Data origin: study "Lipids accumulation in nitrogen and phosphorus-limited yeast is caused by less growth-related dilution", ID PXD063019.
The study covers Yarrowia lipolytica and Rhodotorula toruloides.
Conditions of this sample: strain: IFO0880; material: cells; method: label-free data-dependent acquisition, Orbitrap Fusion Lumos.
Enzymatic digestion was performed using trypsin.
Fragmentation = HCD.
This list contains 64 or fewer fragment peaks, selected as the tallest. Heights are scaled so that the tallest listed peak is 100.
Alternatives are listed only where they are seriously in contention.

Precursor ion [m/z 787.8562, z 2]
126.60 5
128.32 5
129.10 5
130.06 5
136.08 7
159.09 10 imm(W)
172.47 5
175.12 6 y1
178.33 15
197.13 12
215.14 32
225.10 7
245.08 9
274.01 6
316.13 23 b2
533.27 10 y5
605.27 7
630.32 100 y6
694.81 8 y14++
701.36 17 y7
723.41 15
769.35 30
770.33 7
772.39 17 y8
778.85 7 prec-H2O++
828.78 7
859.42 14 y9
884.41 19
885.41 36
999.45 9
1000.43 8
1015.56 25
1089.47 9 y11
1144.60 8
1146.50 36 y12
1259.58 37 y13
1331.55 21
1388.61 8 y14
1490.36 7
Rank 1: WELGDDSAAPPSSSR - 99%
PTMs: none
Molecular formula: C66H99N19O26
Mass error: -1.9 ppm
Share of listed intensity explained: 49%
Bonds covered: 10 of 14
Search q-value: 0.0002